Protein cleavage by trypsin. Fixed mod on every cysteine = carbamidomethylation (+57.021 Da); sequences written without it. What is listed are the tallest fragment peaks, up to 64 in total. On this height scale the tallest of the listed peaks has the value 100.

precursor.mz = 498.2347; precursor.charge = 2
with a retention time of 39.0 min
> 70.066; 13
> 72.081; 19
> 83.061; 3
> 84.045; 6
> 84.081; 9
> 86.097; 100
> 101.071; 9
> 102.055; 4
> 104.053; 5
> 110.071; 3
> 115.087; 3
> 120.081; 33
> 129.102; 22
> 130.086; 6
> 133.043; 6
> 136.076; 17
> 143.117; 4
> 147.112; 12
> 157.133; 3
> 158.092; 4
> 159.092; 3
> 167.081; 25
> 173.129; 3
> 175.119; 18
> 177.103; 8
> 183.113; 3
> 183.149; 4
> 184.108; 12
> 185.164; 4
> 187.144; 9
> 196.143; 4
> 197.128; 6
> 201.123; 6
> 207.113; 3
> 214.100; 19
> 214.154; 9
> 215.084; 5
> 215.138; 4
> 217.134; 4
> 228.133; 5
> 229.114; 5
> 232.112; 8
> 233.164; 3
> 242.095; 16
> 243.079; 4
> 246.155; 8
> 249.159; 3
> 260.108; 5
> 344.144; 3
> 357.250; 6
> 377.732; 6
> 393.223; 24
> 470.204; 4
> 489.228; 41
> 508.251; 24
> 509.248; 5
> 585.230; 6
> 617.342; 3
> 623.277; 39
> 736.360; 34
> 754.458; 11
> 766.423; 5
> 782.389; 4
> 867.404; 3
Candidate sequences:
#1 QMLDDFAR - high
Formula: C42H66N12O14S | Calculated monoisotopic mass: 994.4542 Da | Precursor error: +0.6 ppm | Intensity explained: 56% | Bonds covered: 7 of 7 | Precursor neutral mass: 994.455 Da | Order not fixed by the main ion series: none
Fragment ions: immonium Q-NH3 = 84.045; immonium L/I = 86.097; a1 = 101.071; immonium M = 104.053; immonium F = 120.081; y1-NH3 = 158.092; y1 = 175.119; a2 = 232.112; b2-H2O = 242.095; b2-NH3 = 243.079; y2 = 246.155; b2 = 260.108; internal-LDD = 344.144; y3 = 393.223; b4-H2O = 470.204; parent-H2O^2+ = 489.228; y4 = 508.251; b5-H2O = 585.230; y5 = 623.277; y6 = 736.360; y7 = 867.404